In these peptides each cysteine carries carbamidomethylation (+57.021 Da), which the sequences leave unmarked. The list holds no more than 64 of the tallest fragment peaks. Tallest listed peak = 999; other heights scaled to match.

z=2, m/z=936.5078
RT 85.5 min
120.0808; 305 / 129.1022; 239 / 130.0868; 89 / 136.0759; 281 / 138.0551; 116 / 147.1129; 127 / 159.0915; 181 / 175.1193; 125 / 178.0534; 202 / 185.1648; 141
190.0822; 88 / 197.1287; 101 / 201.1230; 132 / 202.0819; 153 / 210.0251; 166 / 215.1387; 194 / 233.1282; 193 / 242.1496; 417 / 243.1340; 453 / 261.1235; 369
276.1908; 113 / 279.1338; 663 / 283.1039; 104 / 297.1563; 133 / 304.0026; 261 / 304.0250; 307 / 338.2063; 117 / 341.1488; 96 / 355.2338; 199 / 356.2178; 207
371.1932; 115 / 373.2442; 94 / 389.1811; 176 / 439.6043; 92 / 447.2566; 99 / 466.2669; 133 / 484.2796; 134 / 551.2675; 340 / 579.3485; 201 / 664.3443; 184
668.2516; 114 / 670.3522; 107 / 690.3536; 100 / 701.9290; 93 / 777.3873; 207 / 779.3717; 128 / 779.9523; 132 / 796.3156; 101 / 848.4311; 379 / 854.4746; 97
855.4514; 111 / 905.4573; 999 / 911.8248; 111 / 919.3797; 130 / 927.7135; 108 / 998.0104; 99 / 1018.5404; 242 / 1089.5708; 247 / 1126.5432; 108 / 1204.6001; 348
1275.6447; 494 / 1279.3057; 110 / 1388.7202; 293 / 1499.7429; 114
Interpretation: ELLQLADALGPSICMLK - firm, 99%
Elemental formula: C82H142N20O25S2 | Monoisotopic mass: 1870.9896 Da | Share of listed intensity explained: 51% | Cleavages seen: 12 of 16 | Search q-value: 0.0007 | Protein: Uridine 5'-monophosphate synthase (UMPS, P11172) | Precursor neutral mass: 1871.001 Da | Order taken from the database: E1-L2, P11-S12, C14-L16
Annotated peaks: 129.1022 y1-H2O+ | 130.0868 y1-NH3+ | 147.1129 y1+ | 201.1230 int SI | 215.1387 a2+ | 242.1496 int LQ | 243.1340 b2+ | 338.2063 b3-H2O+ | 355.2338 int LLQ | 356.2178 b3+ | 371.1932 int LADA | 466.2669 b4-H2O+ | 484.2796 b4+ | 551.2675 y4+ | 579.3485 b5-H2O+ | 664.3443 y5+ | 848.4311 y7+ | 854.4746 b8+ | 905.4573 y8+ | 1018.5404 y9+ | 1089.5708 y10+ | 1204.6001 y11+ | 1275.6447 y12+ | 1388.7202 y13+ | 1499.7429 y14-NH3+

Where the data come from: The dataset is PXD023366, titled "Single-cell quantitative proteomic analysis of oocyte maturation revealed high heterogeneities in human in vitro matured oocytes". Organism(s): Homo sapiens. Experimental condition: material: oocyte (single cell); time: germinal vesicle stage; treatment: none (immature). Proteins were subjected to digestion with trypsin. For these measurements the instrument was Q Exactive HF and fragmentation was done by HCD.